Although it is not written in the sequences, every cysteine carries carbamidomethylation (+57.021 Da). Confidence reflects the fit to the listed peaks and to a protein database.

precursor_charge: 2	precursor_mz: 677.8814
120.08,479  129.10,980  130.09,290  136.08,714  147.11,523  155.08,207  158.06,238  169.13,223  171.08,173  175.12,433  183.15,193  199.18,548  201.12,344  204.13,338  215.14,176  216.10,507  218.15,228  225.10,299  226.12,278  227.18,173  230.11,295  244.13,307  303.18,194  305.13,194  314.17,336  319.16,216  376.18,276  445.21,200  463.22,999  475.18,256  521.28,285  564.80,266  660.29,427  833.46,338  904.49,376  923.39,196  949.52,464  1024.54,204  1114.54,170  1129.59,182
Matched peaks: 129.10: y1-H2O; 130.09: y1-NH3; 147.11: y1; 199.18: a2; 201.12: y2-NH3; 216.10: internal-AGS; 218.15: y2; 227.18: b2; 521.28: y10(2+); 564.80: y11(2+); 833.46: y8; 904.49: y9; 1024.54: b10
Top candidate: LISHAGSLMNLAK 99%
Modifications: none | Theoretical neutral mass: 1353.7439 Da | Mass error: +3.2 ppm | Matched intensity: 37% | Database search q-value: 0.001 | Order not fixed by the main ion series: G6-N10

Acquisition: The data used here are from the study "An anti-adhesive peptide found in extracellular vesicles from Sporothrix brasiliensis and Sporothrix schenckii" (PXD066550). The sample analysed here came from Sporothrix sp. Proteins were digested with trypsin. The spectra come from Orbitrap Exploris 480, and fragmentation was by HCD.